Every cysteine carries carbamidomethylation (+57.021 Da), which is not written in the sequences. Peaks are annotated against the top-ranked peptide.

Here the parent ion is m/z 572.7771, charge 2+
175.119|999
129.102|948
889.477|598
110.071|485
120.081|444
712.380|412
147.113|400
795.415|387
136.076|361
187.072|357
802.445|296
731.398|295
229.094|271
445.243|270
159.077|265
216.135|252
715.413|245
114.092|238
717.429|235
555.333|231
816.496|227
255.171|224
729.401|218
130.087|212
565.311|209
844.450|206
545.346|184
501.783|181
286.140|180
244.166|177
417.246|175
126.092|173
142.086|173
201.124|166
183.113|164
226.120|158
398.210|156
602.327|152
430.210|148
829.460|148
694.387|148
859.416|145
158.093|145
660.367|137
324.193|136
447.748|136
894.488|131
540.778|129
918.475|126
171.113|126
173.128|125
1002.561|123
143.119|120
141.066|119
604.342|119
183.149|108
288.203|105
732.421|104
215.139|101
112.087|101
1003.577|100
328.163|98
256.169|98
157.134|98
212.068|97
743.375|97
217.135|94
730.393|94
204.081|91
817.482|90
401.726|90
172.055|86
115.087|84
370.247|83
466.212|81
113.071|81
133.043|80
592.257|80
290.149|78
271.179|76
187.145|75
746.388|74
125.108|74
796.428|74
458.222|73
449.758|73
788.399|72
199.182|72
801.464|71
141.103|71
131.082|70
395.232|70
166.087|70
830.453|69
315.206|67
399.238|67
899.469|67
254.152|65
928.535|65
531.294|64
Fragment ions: 175.119 (y1 +R), 290.149 (y2 +D), 565.311 (y4 +FK), 712.380 (y5 +F), 859.416 (y6 +M[Oxidation]), 430.210 (y6++), 187.072 (b2 +GE), 286.140 (b3 +V), 158.093 (y1-NH3), 795.415 (y6-CH4SO), 398.210 (y6-CH4SO++), 894.488 (y7-CH4SO), 159.077 (a2), 540.778 (prec-CH4SO++), 112.087 (imm(R-NH3)), 120.081 (imm(F))
Sequence: GEVM[Oxidation]FFKDR (0.99)
Mods: oxidation on M4; Chemical formula: C51H77N13O15S; Calculated monoisotopic mass: 1143.5383 Da; Share of listed intensity explained: 25%; Bonds covered: 6 of 8; Protein: Interstitial collagenase (MMP1, P03956); Taxon: Homo sapiens; Observed mass: 1143.540 Da

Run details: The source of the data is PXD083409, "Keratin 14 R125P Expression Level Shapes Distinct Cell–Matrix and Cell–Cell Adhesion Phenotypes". Source species: Homo sapiens. Conditions of this sample: material: integrin adhesion complexes from keratinocytes; time: 72 h culture; extract: DTBP-crosslinked integrin adhesion complex isolation, in-gel trypsin digestion. Protease used: trypsin. Instrument: Q Exactive HF.